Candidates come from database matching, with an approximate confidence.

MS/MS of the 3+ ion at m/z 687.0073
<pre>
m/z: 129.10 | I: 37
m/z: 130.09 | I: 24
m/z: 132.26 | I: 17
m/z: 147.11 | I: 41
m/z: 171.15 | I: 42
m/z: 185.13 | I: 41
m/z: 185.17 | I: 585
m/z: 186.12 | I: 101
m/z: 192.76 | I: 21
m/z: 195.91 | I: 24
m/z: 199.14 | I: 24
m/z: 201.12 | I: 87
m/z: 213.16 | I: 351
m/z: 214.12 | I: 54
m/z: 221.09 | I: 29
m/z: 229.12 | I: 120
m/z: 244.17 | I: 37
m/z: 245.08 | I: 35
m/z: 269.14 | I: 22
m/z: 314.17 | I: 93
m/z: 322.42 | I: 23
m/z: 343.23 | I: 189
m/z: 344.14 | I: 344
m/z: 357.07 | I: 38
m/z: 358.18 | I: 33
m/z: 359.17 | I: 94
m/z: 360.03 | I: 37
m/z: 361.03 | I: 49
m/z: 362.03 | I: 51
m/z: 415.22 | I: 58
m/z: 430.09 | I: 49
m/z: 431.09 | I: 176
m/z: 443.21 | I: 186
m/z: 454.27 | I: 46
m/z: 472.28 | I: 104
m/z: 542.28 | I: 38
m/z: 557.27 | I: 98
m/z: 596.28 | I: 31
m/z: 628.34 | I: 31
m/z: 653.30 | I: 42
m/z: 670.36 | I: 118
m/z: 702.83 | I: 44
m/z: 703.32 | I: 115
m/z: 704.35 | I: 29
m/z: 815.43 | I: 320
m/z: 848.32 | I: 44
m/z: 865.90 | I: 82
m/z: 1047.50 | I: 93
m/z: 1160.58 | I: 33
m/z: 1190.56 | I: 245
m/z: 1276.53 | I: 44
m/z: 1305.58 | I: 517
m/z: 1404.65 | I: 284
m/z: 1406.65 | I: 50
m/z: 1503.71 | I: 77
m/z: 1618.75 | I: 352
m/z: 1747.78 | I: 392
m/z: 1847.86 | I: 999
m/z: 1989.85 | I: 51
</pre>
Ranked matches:
1. IVVEDVVDGSDKESDEPVK (confident)
Modified residues: none; Elemental formula: C87H143N21O36; Share of listed intensity explained: 59%; Bonds covered: 10 of 18; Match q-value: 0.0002; Source protein: non-specific serine/threonine protein kinase (LOC113497658, A0A7E5VXX4); Position in protein: 353-371
Peaks accounted for:
129.10 → y_1-H2O
130.09 → y_1-NH3
147.11 → y_1
171.15 → internal-VV-CO
185.17 → a_2
199.14 → internal-VV
201.12 → internal-VE-CO
213.16 → b_2
229.12 → internal-VE
245.08 → internal-ED
314.17 → internal-DVV
343.23 → y_3
344.14 → internal-VED
443.21 → internal-VVED
454.27 → y_4-H2O
472.28 → y_4
653.30 → y_12++
702.83 → y_13++
865.90 → y_16-NH3++
1190.56 → y_11
1305.58 → y_12
1404.65 → y_13
1503.71 → y_14
1618.75 → y_15
1747.78 → y_16

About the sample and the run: Species listed for the study: Spodoptera frugiperda and Trichoplusia ni. Experimental condition: strain: High Five; material: cells; extract: tryptic peptides, high pH reversed-phase prefractionated; method: MaxQuant Andromeda peak list, HCD FTMS. Enzymatic digestion was performed using trypsin. Note that fragments of known charge are reported as if singly charged.